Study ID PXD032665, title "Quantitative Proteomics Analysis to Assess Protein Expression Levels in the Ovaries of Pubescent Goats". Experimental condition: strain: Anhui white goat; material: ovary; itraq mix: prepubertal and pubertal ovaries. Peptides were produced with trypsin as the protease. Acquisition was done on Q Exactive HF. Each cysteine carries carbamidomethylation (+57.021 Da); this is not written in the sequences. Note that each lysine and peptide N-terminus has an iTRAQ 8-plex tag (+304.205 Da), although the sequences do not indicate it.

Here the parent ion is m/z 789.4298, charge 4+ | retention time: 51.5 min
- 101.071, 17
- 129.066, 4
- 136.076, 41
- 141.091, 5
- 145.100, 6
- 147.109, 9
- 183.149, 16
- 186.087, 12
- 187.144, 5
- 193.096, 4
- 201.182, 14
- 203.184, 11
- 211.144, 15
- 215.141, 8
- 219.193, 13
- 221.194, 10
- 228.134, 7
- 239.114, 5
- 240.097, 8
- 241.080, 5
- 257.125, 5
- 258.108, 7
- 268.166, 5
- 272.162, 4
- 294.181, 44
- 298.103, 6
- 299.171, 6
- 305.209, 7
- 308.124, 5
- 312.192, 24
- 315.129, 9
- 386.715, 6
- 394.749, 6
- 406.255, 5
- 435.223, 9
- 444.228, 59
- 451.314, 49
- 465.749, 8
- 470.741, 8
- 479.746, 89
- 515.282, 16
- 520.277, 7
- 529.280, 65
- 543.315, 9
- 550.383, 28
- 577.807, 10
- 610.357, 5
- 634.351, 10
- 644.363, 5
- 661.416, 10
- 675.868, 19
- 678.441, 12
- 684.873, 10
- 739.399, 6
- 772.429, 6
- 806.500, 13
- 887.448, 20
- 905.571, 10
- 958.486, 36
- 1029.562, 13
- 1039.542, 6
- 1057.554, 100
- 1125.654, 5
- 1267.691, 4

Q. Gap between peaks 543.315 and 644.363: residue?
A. Observed difference: 101.048. Matching residue: threonine (T). Residue mass: 101.048.

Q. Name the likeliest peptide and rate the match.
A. THTQDAVPLTLGQEFSGYVQQVK
Match confidence: confident, 99%

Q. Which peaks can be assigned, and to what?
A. y1 = 451.314 | y2 = 550.383 | y3 = 678.441 | y4 = 806.500 | y5 = 905.571 | y7 = 1125.654 | b1 = 406.255 | b2 = 543.315 | b2++ = 272.162 | b3 = 644.363 | b4 = 772.429 | b4++ = 386.715 | b5 = 887.448 | b5++ = 444.228 | b6 = 958.486 | b6++ = 479.746 | b7 = 1057.554 | b7++ = 529.280 | b8++ = 577.807 | b9 = 1267.691 | b9++ = 634.351 | b10++ = 684.873 | y3-NH3 = 661.416 | b5-H2O++ = 435.223 | b6-H2O++ = 470.741 | b7-H2O = 1039.542 | b7-H2O++ = 520.277 | b10-H2O++ = 675.868 | a7 = 1029.562 | internal-PL-CO = 183.149 | internal-GQ = 186.087 | internal-PL = 211.144 | internal-VQ = 228.134 | internal-HT = 239.114 | internal-QE-H2O = 240.097 | internal-QQ = 257.125 | internal-QE = 258.108 | internal-AVP = 268.166 | internal-PLT-H2O = 294.181 | internal-LGQ = 299.171 | internal-SGY = 308.124 | internal-PLT = 312.192 | internal-QDA = 315.129 | internal-PLTLGQ = 610.357 | imm(Q) = 101.071 | imm(Y) = 136.076 | tag ion = 305.209